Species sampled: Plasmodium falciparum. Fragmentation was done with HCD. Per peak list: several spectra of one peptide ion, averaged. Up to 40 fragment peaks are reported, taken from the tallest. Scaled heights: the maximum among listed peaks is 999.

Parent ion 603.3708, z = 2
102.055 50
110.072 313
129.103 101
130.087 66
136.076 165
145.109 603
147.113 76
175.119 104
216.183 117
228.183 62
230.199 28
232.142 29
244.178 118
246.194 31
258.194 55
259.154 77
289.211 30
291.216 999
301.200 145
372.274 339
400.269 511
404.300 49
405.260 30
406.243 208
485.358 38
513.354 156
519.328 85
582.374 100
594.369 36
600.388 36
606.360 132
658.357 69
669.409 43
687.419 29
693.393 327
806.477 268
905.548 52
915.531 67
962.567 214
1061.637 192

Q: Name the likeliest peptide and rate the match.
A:
1. [+144.1021]-VGVISSIDK[+144.1021] (prob. 0.99)

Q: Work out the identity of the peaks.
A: {"intact tag": 145.109, "a1": 216.183, "b1": 244.178, "y1": 291.216, "b2": 301.200, "a3": 372.274, "b3": 400.269, "y2": 406.243, "a4": 485.358, "b4": 513.354, "y3": 519.328, "b5-H2O": 582.374, "p-H2O 2+": 594.369, "b5": 600.388, "y4": 606.360, "b6-H2O": 669.409, "b6": 687.419, "y5": 693.393, "y6": 806.477, "y7": 905.548, "b8": 915.531, "y8": 962.567}

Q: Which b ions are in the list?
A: b1, b2, b3, b4, b5, b6 and b8.